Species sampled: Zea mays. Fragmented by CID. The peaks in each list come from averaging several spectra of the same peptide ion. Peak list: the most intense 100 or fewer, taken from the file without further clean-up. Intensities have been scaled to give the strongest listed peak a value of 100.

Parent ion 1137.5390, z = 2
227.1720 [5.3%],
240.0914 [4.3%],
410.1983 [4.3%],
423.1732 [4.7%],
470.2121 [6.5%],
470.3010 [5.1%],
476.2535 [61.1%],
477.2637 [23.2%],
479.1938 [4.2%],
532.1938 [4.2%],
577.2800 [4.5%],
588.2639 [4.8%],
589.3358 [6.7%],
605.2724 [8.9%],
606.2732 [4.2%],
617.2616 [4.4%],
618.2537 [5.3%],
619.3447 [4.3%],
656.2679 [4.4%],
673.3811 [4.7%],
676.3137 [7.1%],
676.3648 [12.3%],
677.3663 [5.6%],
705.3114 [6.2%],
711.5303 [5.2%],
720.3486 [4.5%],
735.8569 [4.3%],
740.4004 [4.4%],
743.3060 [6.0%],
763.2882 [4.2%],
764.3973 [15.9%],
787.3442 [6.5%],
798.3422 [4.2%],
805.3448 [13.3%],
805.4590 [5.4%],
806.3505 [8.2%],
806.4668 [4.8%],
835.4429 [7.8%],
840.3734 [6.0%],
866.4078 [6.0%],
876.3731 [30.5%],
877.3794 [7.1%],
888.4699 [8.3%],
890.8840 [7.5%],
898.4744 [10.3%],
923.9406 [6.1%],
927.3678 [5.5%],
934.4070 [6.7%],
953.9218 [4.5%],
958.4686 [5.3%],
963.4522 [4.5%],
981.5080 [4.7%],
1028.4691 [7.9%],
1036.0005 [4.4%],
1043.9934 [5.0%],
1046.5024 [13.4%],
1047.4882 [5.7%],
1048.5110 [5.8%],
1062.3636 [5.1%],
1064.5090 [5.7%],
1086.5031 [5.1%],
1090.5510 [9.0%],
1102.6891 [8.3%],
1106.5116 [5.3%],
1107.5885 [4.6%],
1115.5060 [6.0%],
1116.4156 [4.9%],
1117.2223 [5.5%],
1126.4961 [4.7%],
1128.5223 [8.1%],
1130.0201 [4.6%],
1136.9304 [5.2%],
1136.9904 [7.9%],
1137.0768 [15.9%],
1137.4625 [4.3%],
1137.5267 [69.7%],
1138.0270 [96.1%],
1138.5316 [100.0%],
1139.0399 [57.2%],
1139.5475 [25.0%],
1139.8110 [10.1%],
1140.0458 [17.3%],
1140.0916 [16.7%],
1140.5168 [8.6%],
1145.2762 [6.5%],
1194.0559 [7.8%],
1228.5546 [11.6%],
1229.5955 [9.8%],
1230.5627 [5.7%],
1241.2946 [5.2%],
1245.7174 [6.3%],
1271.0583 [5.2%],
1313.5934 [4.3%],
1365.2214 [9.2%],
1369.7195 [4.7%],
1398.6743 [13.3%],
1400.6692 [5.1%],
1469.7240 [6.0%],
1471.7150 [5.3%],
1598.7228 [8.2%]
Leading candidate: STSLSEAEAGISC[Carbamidomethyl]FASSLPGFR
How sure: 90%
Modified residues: carbamidomethylation on C13 | Formula: C97H152N26O35S | Matched intensity: 57% | Bonds covered: 9 of 21
Ion assignments: 476.25 b5; 477.26 b5 iso1; 577.28 a6; 589.34 y5; 605.27 b6; 606.27 b6 iso1; 676.31 b7; 676.36 y6; 677.37 y6 iso1; 787.34 b8-H2O; 805.34 b8; 806.35 b8 iso1; 876.37 b9; 877.38 b9 iso1; 890.88 y17-H2O++; 934.41 y18-H2O++; 981.51 y9; 1028.47 b11-H2O; 1046.50 b11; 1047.49 b11 iso1; 1115.51 b12-H2O; 1128.52 precursor-H2O++; 1137.53 precursor++; 1138.03 precursor++ iso1; 1138.53 precursor++ iso2; 1139.04 precursor++ iso3; 1228.55 y11; 1398.67 y13; 1469.72 y14; 1598.72 b16